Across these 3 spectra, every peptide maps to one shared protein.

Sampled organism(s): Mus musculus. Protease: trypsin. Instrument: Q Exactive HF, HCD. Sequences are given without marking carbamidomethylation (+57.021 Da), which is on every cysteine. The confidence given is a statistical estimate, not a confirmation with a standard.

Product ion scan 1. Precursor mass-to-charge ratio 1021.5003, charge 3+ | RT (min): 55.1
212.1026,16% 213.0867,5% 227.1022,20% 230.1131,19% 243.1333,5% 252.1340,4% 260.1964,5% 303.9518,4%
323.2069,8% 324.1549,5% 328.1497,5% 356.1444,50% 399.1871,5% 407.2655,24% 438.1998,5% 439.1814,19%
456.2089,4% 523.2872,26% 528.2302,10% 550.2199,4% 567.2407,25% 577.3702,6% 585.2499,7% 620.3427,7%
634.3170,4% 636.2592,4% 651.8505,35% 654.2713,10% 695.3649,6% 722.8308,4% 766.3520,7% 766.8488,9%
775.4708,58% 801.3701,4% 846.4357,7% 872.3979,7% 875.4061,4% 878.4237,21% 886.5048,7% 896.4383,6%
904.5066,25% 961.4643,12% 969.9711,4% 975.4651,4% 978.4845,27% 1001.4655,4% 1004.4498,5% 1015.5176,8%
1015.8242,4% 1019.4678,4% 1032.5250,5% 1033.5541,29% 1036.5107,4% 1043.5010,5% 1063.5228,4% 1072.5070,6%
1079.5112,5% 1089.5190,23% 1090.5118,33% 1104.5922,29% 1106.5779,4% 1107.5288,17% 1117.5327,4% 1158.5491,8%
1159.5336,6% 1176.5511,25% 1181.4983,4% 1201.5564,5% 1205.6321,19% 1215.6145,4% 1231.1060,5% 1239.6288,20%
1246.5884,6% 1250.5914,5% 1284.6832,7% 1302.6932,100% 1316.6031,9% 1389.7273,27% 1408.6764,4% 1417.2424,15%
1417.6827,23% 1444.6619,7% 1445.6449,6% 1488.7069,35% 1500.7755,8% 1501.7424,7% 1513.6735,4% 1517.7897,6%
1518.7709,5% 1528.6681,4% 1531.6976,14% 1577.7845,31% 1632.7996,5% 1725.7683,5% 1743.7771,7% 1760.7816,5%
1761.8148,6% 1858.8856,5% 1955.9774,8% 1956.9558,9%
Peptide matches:
  QTPEEPPKEAPPEDQSPTAEEPTGIFLK [0.99]
Annotated peaks:
mz,ion
212.1026,b2-H2O
213.0867,b2-NH3
227.1022,int. PE
230.1131,b2
260.1964,y2
323.2069,int. PPK
324.1549,int. EPP
328.1497,int. TPE
356.1444,int. PEE
399.1871,int. PTAE
407.2655,y3
438.1998,b4-H2O
439.1814,b4-NH3
456.2089,b4
523.2872,int. PPKEA
528.2302,int. PTAEE
567.2407,b5-H2O
577.3702,y5
585.2499,b5
620.3427,int. PPKEAP
651.8505,y12(2+)
654.2713,int. PPEDQS
695.3649,y13(2+)
775.4708,y7
872.3979,b16-NH3(2+)
886.5048,y8-H2O
904.5066,y8
969.9711,y18-NH3(2+)
978.4845,y18(2+)
1015.8242,parent-NH3(3+)
1019.4678,b9-NH3
1033.5541,y9
1089.5190,b10-H2O
1090.5118,b10-NH3
1104.5922,y10
1107.5288,b10
1205.6321,y11
1231.1060,y23-NH3(2+)
1239.6288,y23(2+)
1284.6832,y12-H2O
1302.6932,y12
1389.7273,y13
1408.6764,y26-NH3(2+)
1517.7897,y14
1528.6681,b14-NH3
1632.7996,y15
1743.7771,b16-NH3
1760.7816,b16
1858.8856,y17
1955.9774,y18

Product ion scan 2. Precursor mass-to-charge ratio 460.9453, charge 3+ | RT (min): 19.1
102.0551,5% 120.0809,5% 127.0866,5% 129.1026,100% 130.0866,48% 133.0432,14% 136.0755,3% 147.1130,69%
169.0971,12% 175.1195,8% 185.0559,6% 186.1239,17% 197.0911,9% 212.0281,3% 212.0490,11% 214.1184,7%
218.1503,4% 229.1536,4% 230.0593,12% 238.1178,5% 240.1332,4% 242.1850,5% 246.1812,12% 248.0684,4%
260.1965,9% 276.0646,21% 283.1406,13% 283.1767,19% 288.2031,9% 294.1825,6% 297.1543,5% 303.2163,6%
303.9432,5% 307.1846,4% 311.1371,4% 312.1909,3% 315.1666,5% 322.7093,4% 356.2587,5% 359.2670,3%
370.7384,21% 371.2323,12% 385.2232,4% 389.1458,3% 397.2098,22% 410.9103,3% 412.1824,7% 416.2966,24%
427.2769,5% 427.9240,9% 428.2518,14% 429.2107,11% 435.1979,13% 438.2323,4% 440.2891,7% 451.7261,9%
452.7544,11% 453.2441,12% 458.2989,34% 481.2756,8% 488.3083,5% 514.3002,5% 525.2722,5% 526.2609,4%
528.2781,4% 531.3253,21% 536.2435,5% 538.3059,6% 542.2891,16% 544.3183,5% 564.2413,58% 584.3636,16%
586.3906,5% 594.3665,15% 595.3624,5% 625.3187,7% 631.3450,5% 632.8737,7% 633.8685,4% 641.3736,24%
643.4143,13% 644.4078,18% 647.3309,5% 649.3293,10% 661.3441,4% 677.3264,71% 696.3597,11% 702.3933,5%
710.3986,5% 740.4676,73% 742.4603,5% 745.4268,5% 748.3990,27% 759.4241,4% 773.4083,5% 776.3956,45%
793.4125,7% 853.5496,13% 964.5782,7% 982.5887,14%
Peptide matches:
  VNGKELPGKPTIK [0.99]
Annotated peaks:
mz,ion
102.0551,Imm-E
129.1026,y1-H2O
130.0866,y1-NH3
147.1130,y1
186.1239,a2
197.0911,b2-NH3
214.1184,b2
242.1850,y2-H2O
260.1965,y2
283.1767,int. PGK
294.1825,int. PTI-H2O
297.1543,int. GKE-H2O
312.1909,int. PTI
315.1666,int. GKE
370.7384,y7(2+)
371.2323,int. KEL
397.2098,int. ELPG
427.2769,y8(2+)
427.9240,y12(3+)
428.2518,int. GKEL
429.2107,int. NGKE
440.2891,y4-H2O
458.2989,y4
481.2756,int. PGKPT
528.2781,b5
584.3636,y11(2+)
586.3906,y5
632.8737,y12-NH3(2+)
643.4143,y6
740.4676,y7
853.5496,y8
964.5782,y9-H2O
982.5887,y9

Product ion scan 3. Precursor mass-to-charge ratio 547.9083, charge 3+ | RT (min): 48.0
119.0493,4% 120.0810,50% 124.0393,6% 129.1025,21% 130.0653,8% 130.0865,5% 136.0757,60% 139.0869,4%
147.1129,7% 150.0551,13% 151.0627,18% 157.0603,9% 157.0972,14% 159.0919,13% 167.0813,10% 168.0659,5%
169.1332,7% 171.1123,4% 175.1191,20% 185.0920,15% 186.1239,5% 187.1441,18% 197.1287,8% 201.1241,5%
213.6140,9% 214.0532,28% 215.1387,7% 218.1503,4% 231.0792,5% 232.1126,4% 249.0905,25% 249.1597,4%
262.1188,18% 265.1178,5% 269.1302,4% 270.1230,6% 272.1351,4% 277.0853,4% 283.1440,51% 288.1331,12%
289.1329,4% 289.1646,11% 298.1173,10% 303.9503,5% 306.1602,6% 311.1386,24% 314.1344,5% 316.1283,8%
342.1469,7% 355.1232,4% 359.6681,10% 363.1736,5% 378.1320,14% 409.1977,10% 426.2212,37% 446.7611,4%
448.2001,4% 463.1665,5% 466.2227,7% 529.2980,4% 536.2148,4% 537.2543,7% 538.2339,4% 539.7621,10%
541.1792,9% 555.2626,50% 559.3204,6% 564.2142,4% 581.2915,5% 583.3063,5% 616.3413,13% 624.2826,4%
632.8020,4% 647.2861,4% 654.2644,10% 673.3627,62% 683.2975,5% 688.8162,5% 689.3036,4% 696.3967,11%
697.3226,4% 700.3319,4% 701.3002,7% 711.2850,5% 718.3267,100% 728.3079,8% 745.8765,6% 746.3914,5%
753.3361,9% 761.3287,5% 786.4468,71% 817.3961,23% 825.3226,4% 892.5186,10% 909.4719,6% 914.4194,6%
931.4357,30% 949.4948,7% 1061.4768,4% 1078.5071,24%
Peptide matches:
  TM(ox)EWFNVYEHNR [0.99]
Annotated peaks:
mz,ion
120.0810,Imm-F
136.0757,Imm-Y
159.0919,Imm-W
175.1191,y1
185.0920,b2-CH4SO
213.6140,y3(2+)
231.0792,b2-H2O
249.0905,b2
262.1188,int. FN
269.1302,y4-H2O(2+)
272.1351,y2-NH3
277.0853,int. M(ox)E
288.1331,int. EW-CO
289.1646,y2
298.1173,int. EW-H2O
314.1344,b3-CH4SO
316.1283,int. EW
359.6681,y5(2+)
378.1320,b3
409.1977,y6(2+)
426.2212,y3
448.2001,int. WFN
463.1665,int. M(ox)EW
466.2227,y7(2+)
536.2148,a4
537.2543,y4-H2O
538.2339,y4-NH3
539.7621,y8(2+)
555.2626,y4
564.2142,b4
624.2826,y9-NH3(2+)
632.8020,y9(2+)
647.2861,b5-CH4SO
697.3226,y10(2+)
701.3002,y5-NH3
711.2850,b5
718.3267,y5
761.3287,b6-CH4SO
817.3961,y6
825.3226,b6
914.4194,y7-NH3
931.4357,y7
1061.4768,y8-NH3
1078.5071,y8

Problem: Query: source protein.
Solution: Myosin-binding protein C, fast-type (Mybpc2, Q5XKE0).

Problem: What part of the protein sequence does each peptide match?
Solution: QTPEEPPKEAPPEDQSPTAEEPTGIFLK (25-52), VNGKELPGKPTIK (71-83), TMEWFNVYEHNR (971-982).

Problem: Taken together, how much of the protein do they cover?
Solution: 5% (53 of 1136 residues).